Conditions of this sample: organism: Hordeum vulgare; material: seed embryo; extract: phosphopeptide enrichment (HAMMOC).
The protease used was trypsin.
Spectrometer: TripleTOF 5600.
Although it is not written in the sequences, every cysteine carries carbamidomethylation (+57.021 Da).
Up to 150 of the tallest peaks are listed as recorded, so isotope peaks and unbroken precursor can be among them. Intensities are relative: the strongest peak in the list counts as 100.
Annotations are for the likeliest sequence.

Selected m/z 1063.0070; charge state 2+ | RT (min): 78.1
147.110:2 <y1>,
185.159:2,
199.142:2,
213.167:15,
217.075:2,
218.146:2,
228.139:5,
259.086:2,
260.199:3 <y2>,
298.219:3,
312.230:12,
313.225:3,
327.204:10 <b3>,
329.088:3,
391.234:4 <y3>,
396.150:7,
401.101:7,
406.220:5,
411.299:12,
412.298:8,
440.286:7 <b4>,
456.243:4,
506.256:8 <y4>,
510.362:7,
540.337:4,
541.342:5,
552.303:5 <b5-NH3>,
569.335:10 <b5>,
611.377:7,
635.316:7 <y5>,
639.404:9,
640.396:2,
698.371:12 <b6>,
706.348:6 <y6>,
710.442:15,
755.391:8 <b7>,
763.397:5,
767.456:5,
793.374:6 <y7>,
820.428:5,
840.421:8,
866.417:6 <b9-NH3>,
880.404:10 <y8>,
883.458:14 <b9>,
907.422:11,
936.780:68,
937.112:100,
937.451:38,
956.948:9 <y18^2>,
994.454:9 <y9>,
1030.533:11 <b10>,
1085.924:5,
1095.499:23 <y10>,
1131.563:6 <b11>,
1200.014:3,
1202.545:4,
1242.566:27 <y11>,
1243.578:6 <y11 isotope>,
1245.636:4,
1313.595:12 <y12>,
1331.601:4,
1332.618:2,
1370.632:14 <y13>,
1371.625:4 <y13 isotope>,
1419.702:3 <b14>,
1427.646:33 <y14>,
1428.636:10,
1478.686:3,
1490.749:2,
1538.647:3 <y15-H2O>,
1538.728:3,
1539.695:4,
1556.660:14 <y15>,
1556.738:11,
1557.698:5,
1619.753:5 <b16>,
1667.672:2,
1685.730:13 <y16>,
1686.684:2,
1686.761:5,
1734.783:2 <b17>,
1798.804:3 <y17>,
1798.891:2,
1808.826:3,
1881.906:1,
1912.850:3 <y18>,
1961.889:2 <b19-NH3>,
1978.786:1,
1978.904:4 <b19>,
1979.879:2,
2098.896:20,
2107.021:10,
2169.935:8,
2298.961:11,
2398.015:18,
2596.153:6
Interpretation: VLNLEEGGAFTNSSAEDMLK, 0.99
Mods: none
Formula: C90H145N23O34S
Intensity explained: 37%
Neutral mass: 2123.999 Da